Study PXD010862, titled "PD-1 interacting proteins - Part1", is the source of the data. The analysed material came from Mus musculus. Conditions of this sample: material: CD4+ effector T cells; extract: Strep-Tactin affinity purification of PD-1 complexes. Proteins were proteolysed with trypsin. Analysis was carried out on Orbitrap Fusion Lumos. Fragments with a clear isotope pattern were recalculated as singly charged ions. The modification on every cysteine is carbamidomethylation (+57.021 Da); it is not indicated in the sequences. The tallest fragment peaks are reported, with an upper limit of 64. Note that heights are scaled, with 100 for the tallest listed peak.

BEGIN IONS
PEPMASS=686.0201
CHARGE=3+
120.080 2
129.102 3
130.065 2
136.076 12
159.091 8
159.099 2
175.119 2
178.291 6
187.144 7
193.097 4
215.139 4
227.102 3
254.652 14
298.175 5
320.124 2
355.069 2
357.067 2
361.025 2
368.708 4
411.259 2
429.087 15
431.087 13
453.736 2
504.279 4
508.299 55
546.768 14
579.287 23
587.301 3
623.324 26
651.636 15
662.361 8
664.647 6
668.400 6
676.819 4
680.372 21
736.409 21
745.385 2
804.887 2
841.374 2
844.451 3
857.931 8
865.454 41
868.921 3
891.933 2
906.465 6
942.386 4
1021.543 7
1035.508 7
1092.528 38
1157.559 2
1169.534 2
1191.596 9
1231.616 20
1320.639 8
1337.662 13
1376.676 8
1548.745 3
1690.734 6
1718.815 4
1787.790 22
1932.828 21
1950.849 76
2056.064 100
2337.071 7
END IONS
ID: TLQHSLPEEGVELDPHVR, near certain, 99%
Mods: none; Monoisotopic mass: 2055.0385 Da; Mass error: -0.0 ppm; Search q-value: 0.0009; From protein: Dedicator of cytokinesis protein 8 (Dock8, Q8C147); Position in protein: 102-119; Species: Mus musculus; Precursor neutral mass: 2055.038 Da; Order not shown by the fragments: T1-L2, Q3-S5, P7-E8, P15-H16
Ions assigned:
mz,ion
508.299,y(4)
865.454,y(7)
1092.528,b(10)
623.324,y(5)
736.409,y(6)
680.372,b(6)
254.652,y(4)++
546.768,b(10)++
1191.596,b(11)
662.361,b(6)-H2O
1320.639,b(12)
1376.676,y(12)
1021.543,y(9)
187.144,a(2)
1035.508,b(9)
906.465,b(8)
298.175,internal-SLP
215.139,b(2)
368.708,y(6)++
587.301,b(11)-H2O++
1548.745,b(14)
227.102,internal-PE
175.119,y(1)
453.736,b(8)++
745.385,y(13)++
891.933,b(16)++